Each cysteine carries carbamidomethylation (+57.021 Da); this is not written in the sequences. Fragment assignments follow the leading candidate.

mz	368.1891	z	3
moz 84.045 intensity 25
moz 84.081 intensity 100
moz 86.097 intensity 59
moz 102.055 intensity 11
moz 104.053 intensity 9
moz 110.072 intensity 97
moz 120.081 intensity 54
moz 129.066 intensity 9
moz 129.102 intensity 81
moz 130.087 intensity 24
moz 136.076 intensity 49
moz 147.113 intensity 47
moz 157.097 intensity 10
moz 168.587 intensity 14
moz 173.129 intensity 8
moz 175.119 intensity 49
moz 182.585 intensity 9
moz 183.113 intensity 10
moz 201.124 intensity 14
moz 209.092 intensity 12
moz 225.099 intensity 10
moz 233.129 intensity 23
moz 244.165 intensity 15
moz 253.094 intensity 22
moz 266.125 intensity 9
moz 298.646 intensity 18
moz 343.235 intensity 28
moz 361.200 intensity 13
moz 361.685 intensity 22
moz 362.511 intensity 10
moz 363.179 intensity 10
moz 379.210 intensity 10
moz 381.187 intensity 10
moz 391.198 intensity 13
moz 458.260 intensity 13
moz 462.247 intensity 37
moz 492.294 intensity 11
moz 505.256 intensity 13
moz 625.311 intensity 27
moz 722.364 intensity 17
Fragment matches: 175.119 [y1], 361.200 [y2], 462.247 [y3], 625.311 [y4], 722.364 [y5], 361.685 [y5++], 381.187 [b3], 363.179 [b3-H2O], 182.585 [b3-NH3++], 362.511 [p-NH3+++], 84.081 [Imm-K-NH3], 110.072 [Imm-H], 136.076 [Imm-Y]
Proposed peptide: KDHPYTWR
Certainty: 99%
Alternatives: nothing close
PTMs: none
Precursor error: +9.0 ppm
Cleavages seen: 5 of 7
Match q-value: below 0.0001
Taxon: Mus musculus
Measured neutral mass: 1101.545 Da

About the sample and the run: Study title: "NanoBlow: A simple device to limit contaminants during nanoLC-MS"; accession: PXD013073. Sample organism: Mus musculus. Experimental condition: material: brain tryptic digest; dose: 100 ng peptide injected. Proteolytic enzyme: trypsin. The instrument was Q Exactive, and the fragmentation method was HCD.